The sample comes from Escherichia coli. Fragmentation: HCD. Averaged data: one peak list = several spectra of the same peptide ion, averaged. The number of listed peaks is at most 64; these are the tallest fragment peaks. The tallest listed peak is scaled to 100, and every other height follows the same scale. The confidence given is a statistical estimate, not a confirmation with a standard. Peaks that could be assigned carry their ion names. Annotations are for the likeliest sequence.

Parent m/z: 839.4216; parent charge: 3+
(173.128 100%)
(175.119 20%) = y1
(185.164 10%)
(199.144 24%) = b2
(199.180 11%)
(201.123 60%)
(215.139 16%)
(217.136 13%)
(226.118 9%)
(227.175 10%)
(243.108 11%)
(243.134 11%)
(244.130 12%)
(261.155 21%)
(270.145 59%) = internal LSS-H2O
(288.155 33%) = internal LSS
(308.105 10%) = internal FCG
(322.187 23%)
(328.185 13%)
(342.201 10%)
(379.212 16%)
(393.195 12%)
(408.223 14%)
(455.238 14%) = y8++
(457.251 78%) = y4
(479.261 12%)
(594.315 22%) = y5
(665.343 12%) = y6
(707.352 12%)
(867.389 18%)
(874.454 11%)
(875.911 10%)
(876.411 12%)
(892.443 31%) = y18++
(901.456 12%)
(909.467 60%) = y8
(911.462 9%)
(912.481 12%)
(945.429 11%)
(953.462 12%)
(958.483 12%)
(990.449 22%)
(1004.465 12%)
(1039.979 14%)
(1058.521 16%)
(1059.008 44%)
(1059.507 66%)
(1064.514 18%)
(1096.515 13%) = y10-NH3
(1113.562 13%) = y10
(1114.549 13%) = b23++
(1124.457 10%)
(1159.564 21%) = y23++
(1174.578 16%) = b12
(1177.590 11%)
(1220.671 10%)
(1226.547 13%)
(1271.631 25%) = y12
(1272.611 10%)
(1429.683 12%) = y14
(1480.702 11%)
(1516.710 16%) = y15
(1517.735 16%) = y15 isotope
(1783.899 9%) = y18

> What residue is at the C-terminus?
Arginine, R.

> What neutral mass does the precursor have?
Evaluating 3 × (m/z − 1.00728) gives 2515.243 Da.

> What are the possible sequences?
VVFCGINPGLSSAGTGFPFAHPANR (secure, 99%)

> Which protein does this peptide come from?
G/U mismatch-specific DNA glycosylase (mug, P0A9H1), residues 12 to 36.

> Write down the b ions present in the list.
b2, b12 and b23.

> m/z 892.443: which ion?
m/z 892.443 is assigned as y18++, that is, the last 18 residues (PGLSSAGTGFPFAHPANR), charge 2+.